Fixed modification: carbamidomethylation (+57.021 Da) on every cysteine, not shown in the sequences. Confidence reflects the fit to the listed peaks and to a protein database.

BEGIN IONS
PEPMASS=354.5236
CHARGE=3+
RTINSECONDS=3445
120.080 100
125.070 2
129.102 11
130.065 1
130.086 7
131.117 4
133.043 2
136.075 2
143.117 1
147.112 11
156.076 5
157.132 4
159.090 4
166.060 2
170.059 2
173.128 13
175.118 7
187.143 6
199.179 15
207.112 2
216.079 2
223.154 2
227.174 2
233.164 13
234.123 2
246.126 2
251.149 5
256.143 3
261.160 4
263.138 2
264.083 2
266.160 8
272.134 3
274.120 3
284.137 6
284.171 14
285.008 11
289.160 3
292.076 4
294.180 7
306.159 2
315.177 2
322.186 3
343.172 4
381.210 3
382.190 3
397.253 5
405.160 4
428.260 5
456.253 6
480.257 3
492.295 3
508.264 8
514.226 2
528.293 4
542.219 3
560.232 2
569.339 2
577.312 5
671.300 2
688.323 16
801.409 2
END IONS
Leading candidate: FLICMLHK (confidence 99%)
Formula: C49H80N12O10S2
Calculated mass: 1060.5562 Da
Error: -6.8 ppm
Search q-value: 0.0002
Residues whose order the peaks leave open: F1-L2
Ions assigned: 120.080 -> immonium F | 129.102 -> y1-18 | 130.086 -> y1-17 | 133.043 -> immonium C(cam) | 147.112 -> y1 | 199.179 -> internal LI-28 | 223.154 -> internal LH-28 | 227.174 -> internal LI | 233.164 -> a2 | 246.126 -> internal IC-28 | 251.149 -> internal LH | 261.160 -> b2 | 264.083 -> internal CM-28 | 266.160 -> y2-18 | 274.120 -> internal IC | 284.171 -> y2 | 292.076 -> internal CM | 382.190 -> internal MLH | 397.253 -> y3 | 405.160 -> internal ICM | 528.293 -> y4 | 542.219 -> internal CMLH | 671.300 -> y5-17 | 688.323 -> y5 | 801.409 -> y6

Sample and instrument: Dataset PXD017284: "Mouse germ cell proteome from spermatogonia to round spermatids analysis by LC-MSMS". Sample species: Mus musculus. The peptides come from proteins digested with trypsin. Instrument used: Q Exactive HF. Fragmentation used: HCD.